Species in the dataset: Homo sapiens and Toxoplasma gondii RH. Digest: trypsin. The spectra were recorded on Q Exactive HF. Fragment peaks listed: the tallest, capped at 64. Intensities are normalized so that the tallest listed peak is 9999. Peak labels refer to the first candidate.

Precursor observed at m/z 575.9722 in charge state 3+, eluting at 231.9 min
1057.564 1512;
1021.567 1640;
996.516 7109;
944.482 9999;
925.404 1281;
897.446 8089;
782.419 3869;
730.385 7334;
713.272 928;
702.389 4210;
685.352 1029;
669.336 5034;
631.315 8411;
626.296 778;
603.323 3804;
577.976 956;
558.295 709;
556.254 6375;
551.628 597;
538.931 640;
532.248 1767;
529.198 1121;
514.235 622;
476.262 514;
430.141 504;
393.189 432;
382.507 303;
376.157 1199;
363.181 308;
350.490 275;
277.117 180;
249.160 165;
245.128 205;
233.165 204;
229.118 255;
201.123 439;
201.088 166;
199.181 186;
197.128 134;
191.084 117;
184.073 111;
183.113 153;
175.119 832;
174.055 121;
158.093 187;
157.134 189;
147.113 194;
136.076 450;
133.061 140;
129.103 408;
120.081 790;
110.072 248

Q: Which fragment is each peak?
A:
m/z 136.076: Imm-Y
m/z 158.093: y1-17
m/z 175.119: y1
m/z 201.123: DL-28 internal
m/z 229.118: DL internal
m/z 393.189: y2
m/z 514.235: b6-18
m/z 532.248: b6
m/z 556.254: y3
m/z 603.323: a7
m/z 631.315: b7
m/z 669.336: y4
m/z 702.389: a8
m/z 730.385: b8
m/z 782.419: y5
m/z 897.446: y6
m/z 944.482: b10
m/z 996.516: y7
m/z 1057.564: b11

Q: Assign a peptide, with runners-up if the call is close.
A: {"RGSSGSVVVDLLYW(+31.99)R": "90%"}